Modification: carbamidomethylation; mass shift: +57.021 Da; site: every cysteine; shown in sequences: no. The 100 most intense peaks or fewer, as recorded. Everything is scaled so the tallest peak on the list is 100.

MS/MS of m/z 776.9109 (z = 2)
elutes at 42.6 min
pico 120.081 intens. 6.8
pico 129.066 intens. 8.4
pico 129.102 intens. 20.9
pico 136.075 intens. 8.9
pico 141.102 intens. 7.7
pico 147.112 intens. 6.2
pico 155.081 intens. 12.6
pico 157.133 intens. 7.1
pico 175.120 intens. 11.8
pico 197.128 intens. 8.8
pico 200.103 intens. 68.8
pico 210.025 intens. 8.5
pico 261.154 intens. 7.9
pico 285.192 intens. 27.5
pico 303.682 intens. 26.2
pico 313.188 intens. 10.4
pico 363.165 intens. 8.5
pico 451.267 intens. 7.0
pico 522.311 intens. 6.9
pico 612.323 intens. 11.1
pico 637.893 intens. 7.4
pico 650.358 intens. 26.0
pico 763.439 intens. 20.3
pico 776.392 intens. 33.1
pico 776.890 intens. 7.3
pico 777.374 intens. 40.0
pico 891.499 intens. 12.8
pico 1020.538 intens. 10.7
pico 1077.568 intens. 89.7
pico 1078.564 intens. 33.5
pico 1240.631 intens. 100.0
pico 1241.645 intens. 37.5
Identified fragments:
m/z 129.066: b2
m/z 136.075: imm. Y
m/z 175.120: y1
m/z 200.103: b3
m/z 285.192: a4
m/z 313.188: b4
m/z 451.267: y3
m/z 522.311: y4
m/z 650.358: y5
m/z 763.439: y6
m/z 891.499: y7
m/z 1020.538: y8
m/z 1077.568: y9
m/z 1078.564: y9 isotope
m/z 1240.631: y10
m/z 1241.645: y10 isotope
Interpretation: GAAIYGEQIQALYR
Probability: 99%
Modifications: none | Intensity explained: 69% | Bonds covered: 11 of 13 | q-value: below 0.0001 | Observed mass: 1551.807 Da | Residues the ladder does not order: G1-A2, L12-Y13

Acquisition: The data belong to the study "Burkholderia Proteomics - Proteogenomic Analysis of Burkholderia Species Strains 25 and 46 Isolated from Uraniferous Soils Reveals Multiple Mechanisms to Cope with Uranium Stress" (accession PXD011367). The analysed material came from Burkholderia sp. H5.7(2011). Experimental condition: strain: SRS-46; genome: SAMN08567954; material: cells; treatment: uranyl nitrate; dose: 1000 µM uranium; time: 1 day; medium: 4 M medium with 0.04% yeast extract. Protease: trypsin. Acquired on Q Exactive.